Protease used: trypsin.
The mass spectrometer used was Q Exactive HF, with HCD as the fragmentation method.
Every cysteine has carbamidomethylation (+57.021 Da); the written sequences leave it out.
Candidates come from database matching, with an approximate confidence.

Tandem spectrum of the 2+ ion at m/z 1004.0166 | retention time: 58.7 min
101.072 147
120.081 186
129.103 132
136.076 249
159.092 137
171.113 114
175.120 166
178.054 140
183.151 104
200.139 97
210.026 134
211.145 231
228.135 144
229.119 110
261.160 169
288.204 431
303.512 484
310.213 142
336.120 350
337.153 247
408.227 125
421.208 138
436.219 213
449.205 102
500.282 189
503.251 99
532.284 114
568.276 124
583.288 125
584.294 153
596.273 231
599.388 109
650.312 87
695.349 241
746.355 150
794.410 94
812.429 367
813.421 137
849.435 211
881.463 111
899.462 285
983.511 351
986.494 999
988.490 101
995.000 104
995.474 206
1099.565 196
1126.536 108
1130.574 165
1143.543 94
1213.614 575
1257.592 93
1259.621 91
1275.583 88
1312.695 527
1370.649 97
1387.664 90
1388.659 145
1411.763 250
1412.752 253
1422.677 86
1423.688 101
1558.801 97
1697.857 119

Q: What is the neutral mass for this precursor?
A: That works out to 2006.019 Da: (m/z − 1.00728) × 2.

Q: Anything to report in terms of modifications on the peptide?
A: None to report.

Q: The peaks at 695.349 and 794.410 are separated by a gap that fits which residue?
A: Observed difference: 99.061. Matching residue: valine (V). Residue mass: 99.068.

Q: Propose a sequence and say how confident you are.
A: YGDLFVVNISSPNTPDLR
Conf.: 99%

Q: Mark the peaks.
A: [(120.081, "imm F"), (136.076, "imm Y"), (175.120, "y1"), (200.139, "NI-CO internal"), (228.135, "NI internal"), (229.119, "DL internal"), (261.160, "LF internal"), (288.204, "y2"), (336.120, "b3"), (421.208, "a4"), (449.205, "b4"), (500.282, "y4"), (568.276, "a5"), (596.273, "b5"), (695.349, "b6"), (794.410, "b7"), (812.429, "y7"), (899.462, "y8"), (986.494, "y9"), (995.000, "parent-H2O^2"), (1213.614, "y11"), (1312.695, "y12"), (1411.763, "y13")]

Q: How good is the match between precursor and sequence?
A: From the calculated m/z, 1004.0127, an error of +3.9 ppm follows.

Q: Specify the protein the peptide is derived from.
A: Dihydroorotate dehydrogenase (quinone) (pyrD, A0ABT6TDQ5, Cohnella hashimotonis), residues 175 to 192.

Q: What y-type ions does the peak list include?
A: y1, y2, y4, y7, y8, y9, y11, y12 and y13.

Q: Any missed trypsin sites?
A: Count: 0.